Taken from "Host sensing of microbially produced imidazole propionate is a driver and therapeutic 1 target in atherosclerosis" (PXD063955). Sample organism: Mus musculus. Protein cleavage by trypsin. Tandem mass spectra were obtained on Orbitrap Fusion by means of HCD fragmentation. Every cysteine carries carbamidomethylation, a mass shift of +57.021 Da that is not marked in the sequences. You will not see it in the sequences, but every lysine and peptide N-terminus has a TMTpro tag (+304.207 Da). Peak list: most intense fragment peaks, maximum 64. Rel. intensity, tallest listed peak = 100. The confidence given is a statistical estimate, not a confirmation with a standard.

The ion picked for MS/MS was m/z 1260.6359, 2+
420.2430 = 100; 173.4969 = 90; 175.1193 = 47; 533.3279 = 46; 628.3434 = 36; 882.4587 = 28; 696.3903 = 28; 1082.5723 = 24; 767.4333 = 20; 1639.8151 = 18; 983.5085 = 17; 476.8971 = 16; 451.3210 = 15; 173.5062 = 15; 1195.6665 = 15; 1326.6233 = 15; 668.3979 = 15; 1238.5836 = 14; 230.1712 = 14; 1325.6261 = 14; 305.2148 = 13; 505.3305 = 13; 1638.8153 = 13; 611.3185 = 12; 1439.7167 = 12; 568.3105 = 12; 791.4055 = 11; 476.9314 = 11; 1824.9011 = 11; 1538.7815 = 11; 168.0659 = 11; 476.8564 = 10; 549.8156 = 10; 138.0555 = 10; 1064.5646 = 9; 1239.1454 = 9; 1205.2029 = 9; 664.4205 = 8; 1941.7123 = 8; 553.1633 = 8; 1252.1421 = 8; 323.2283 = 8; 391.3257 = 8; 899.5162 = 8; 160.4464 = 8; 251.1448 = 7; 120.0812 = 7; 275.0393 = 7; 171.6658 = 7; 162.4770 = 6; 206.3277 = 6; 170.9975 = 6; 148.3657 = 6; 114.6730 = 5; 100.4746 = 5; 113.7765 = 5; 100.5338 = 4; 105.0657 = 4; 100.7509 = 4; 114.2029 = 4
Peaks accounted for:
mz,ion
175.1193,y1 +R
628.3434,y6
791.4055,y7 +Y
1238.5836,y12
1325.6261,y13 +S
1638.8153,y16 +TVL
1824.9011,y18 +AN(+0.98)
420.2430,b1 +D
533.3279,b2 +L
696.3903,b3 +Y
767.4333,b4 +A
882.4587,b5 +N(+0.98)
983.5085,b6 +T
1082.5723,b7 +V
1195.6665,b8 +L
611.3185,y6-NH3
1064.5646,b7-H2O
505.3305,a2
668.3979,a3
1252.1421,prec-NH3^2+
305.2148,whole tag
1326.6233,y13 isotope
1639.8151,y16 isotope
First choice: DLYAN(+0.98)TVLSGGTTMYPGIADR
Confidence: tentative, 50%
Competing matches: DLYAN(+0.98)TVLSGGTTMYPGLADR, tentative, 50%